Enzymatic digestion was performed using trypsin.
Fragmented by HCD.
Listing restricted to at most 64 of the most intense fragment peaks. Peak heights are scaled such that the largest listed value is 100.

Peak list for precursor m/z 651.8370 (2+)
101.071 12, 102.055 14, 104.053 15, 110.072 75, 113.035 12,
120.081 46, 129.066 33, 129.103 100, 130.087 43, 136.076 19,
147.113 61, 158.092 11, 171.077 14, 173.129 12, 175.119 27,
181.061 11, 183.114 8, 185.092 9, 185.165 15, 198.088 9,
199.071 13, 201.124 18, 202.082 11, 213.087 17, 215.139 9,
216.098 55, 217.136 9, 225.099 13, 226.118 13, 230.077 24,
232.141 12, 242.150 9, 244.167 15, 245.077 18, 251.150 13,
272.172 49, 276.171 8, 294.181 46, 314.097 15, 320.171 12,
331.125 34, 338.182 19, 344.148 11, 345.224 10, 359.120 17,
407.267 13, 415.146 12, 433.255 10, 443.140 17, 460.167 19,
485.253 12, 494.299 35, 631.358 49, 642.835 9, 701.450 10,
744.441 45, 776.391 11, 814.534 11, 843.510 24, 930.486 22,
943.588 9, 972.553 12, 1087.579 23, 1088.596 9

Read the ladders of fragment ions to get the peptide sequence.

The precursor's neutral mass is 1301.659 Da, given m/z 651.8370 and charge 2+.

y series, C-terminal end first, starting from the mass of water plus a proton (19.018):
y1 147.113: +128.095 = K
y2 294.181: +147.068 = F
y3 407.267: +113.086 = L/I
y4 494.299: +87.032 = S
y5 631.358: +137.059 = H
y6 744.441: +113.083 = L/I
y7 843.510: +99.069 = V
y8 972.553: +129.043 = E
y9 1087.579: +115.026 = D
Subtracting the last y ion from MH+: 215.09 = a gap, perhaps N + T, or Q + S

In the b series, reading runs from the N-terminus and begins at a proton (1.007):
b2 216.098: +215.091 = a gap, perhaps N + T, or Q + S
b3 331.125: +115.027 = D
b4 460.167: +129.042 = E

From these steps alone: <gap 215.091>DEVLHSLFK. L stands for leucine or isoleucine, which have the same mass.

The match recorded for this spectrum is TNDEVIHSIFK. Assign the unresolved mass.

TN weighs 215.091, for the gap of 215.091.
Peptide mass: 1301.662 Da (calculated).

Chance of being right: 0.99
Annotated peaks:
102.055 immonium E
110.072 immonium H
120.081 immonium F
129.103 y1-H2O
130.087 y1-NH3
147.113 y1
173.129 int. SI-CO
183.114 int. SI-H2O
198.088 b2-H2O
199.071 b2-NH3
201.124 int. SI
202.082 int. ND-CO
216.098 b2
225.099 int. HS
230.077 int. ND
245.077 int. DE
251.150 int. IH
276.171 y2-H2O
294.181 y2
314.097 b3-NH3
320.171 int. IHS-H2O
331.125 b3
338.182 int. IHS
344.148 int. DEV
359.120 int. NDE
407.267 y3
443.140 b4-NH3
460.167 b4
485.253 int. HSIF
494.299 y4
631.358 y5
642.835 parent-H2O++
744.441 y6
843.510 y7
972.553 y8
1087.579 y9